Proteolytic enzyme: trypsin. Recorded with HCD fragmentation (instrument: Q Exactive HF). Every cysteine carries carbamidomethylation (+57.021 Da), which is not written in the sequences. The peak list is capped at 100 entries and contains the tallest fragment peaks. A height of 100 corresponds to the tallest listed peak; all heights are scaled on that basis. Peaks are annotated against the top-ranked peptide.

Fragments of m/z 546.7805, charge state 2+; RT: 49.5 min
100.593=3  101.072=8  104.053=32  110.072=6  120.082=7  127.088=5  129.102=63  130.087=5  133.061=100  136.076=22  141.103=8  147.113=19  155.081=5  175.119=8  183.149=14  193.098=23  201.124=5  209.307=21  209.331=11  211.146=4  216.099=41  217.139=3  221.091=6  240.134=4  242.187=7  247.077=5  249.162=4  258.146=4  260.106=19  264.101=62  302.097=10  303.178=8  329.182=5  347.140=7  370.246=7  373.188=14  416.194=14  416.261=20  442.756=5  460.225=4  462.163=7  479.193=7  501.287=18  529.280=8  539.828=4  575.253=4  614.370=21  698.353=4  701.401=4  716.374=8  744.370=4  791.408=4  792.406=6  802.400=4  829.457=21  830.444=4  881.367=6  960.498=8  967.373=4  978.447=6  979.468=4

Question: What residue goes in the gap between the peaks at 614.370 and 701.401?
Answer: The distance between the peaks is 87.031, which fits the residue mass of serine (S), 87.032.

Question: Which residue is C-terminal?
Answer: The residue is asparagine (N).

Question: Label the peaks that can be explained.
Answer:
y(1) 133.061
y(2) 264.101
imm(M) 104.053
b(5) 614.370
b(7) 829.457
b(4) 501.287
b(8) 960.498
imm(Q) 101.072
b(2) 242.187
y(4) 479.193
int(SQM) 347.140
b(3) 370.246
y(4)-17 462.163
y(2)-17 247.077
int(LSQ) 329.182
int(QMLS) 460.225
b(6) 701.401
y(8) 979.468
y(5)-17 575.253

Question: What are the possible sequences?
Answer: IKQMLSQMN
Probability: 0.99

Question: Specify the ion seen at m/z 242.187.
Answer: m/z 242.187 is b(2): the first 2 residues (IK), charge 1+.

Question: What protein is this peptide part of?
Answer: Large ribosomal subunit protein bL35 (rpmI, A0A3Q8CT54, Liquorilactobacillus hordei), residues 58 to 66.

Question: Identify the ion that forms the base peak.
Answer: The peak at m/z 133.061 is y(1): the last residue (N), charge 1+.

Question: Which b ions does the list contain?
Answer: b2, b3, b4, b5, b6, b7 and b8.